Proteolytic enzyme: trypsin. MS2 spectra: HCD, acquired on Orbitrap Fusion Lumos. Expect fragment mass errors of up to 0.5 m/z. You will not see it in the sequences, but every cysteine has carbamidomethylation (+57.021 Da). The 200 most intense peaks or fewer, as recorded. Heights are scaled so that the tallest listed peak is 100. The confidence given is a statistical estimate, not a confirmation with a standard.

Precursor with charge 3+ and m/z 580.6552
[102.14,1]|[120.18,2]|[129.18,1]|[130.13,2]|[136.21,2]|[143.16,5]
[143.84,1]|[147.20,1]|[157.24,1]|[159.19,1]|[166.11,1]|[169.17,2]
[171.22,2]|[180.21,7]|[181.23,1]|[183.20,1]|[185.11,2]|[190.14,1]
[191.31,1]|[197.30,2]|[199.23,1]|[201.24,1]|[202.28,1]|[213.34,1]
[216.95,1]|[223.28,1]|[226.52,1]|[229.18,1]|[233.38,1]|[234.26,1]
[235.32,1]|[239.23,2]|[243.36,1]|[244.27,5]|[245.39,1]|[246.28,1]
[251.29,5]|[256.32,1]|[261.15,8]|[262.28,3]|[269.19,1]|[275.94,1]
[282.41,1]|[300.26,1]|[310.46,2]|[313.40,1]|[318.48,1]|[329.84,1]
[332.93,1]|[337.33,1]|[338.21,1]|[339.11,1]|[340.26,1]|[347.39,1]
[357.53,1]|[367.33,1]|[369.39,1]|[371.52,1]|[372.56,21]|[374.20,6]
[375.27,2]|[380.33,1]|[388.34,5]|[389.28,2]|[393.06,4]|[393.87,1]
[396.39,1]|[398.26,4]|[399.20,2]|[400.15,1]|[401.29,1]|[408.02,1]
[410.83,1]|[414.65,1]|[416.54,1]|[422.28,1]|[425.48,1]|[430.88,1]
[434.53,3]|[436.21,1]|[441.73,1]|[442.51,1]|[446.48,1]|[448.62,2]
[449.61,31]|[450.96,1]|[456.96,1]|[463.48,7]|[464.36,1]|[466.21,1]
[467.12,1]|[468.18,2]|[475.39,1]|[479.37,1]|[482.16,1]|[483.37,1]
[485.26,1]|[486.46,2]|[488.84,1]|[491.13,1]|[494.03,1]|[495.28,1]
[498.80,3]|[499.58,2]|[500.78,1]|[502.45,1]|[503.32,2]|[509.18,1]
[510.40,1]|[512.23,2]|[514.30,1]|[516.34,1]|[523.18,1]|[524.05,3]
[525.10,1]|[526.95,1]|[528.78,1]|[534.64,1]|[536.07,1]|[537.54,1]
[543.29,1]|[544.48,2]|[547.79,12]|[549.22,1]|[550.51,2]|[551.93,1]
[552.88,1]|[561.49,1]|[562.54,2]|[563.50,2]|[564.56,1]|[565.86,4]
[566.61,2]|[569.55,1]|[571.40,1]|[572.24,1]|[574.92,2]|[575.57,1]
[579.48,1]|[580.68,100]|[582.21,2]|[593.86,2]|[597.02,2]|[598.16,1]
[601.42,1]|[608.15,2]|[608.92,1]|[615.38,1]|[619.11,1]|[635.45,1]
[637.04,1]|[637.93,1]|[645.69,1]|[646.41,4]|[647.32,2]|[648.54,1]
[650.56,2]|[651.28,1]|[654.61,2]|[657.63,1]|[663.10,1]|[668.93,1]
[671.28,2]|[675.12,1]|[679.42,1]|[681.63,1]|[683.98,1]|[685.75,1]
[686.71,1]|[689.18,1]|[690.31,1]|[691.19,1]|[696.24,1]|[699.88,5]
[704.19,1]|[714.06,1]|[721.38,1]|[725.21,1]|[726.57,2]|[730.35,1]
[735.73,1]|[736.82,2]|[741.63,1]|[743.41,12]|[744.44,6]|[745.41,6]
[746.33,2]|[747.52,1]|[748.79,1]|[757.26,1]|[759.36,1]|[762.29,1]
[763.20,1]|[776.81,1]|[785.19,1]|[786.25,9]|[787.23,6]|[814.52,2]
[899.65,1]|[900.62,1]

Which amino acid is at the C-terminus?
Lysine (K)

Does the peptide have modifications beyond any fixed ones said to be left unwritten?
Negative.

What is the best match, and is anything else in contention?
ILDKVSSPRENEKPK 0.90

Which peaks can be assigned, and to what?
244.27 is y2 | 251.29 is y4++ | 372.56 is b7++ or y3 | 498.80 is b9++ | 699.88 is y12++ | 743.41 is b7

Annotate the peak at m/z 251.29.
At m/z 251.29: y4++, corresponding to the last 4 residues (EKPK), charge 2+.

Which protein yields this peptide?
DNA polymerase theta (Polq, Q8CGS6), residues 1602 to 1616; the same sequence is also encoded elsewhere (other genes: 1).

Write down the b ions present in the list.
b7 and b9.

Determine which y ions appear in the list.
y2, y4 and y12.